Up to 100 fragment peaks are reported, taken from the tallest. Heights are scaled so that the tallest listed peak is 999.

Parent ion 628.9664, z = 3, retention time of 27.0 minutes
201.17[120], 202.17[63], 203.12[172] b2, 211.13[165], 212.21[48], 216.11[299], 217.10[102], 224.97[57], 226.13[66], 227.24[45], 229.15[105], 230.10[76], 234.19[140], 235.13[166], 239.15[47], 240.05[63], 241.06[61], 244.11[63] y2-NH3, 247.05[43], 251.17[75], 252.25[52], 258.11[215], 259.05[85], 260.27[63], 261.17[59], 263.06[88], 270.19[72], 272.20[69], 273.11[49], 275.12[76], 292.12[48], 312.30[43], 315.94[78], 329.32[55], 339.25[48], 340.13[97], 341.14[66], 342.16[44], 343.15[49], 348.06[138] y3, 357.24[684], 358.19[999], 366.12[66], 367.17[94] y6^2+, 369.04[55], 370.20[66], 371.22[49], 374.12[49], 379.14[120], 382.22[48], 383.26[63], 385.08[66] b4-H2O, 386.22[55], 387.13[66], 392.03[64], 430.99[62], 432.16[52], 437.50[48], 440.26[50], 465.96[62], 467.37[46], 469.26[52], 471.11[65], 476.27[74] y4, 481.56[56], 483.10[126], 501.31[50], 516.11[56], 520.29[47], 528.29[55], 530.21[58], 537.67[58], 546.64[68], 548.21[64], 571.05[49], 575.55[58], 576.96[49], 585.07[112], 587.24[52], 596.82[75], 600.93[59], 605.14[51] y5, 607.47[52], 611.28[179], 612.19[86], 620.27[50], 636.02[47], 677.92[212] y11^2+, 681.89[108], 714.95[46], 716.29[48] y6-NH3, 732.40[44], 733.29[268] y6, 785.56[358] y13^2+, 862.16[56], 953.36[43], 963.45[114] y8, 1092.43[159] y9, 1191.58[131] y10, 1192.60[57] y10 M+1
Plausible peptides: {"SDISQYVETEKEQSNK": "secure"}
Molecular formula: C78H125N21O33 | Calculated monoisotopic mass: 1883.8749 Da | Bonds covered: 10 of 15 | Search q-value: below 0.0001 | Species: Bacillus subtilis | Observed mass: 1883.877 Da | Order not shown by the fragments: S1-D2, S4-Q5, T9-E10, S14-K16

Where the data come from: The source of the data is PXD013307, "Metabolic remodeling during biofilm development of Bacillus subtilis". Species: Bacillus subtilis subsp. subtilis NCIB 3610 = ATCC 6051 = DSM 10. Conditions of this sample: strain: NCIB 3610; material: pellicle biofilm cells; time: 32 h. The protease used was trypsin. MS2 fragmentation method: HCD. Fragment masses are of low resolution, good to about 0.5 m/z.